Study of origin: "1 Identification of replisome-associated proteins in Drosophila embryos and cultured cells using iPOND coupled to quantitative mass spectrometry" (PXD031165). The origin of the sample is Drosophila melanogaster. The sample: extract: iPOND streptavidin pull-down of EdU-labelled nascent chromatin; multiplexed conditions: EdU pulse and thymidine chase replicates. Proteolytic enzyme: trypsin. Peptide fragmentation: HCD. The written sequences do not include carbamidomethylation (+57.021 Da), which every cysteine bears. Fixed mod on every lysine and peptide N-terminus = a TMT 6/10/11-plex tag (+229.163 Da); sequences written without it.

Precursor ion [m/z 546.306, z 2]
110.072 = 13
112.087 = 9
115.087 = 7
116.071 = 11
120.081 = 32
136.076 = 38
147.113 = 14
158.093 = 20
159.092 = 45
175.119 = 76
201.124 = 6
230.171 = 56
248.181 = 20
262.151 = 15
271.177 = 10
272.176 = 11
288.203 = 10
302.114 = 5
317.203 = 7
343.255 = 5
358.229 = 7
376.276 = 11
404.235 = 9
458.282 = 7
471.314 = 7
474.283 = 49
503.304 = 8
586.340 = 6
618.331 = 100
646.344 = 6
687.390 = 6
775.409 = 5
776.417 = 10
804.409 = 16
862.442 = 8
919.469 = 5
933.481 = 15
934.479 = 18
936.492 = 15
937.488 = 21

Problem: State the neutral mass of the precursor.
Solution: Neutral mass = 2 × (m/z − 1.00728) = 1090.597 Da.

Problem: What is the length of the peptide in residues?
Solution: The peptide has 7 residues.

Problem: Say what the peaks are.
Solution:
mz,ion
175.119,y1
288.203,y2
474.283,y3
775.409,y6
317.203,b1
404.235,b2
503.304,b3
618.331,b4
804.409,b5
158.093,y1-NH3
271.177,y2-NH3
776.417,a5
302.114,internal-DW
112.087,imm. R-NH3
159.092,imm. W
230.171,cleaved tag

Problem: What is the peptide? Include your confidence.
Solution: SSVDWIR (secure)

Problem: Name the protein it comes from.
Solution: 2-(3-amino-3-carboxypropyl)histidine synthase subunit 2 (Dph2, Q9VFE9), residues 42 to 48.

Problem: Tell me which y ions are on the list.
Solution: y1, y2, y3 and y6.

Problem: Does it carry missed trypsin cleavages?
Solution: No site was missed.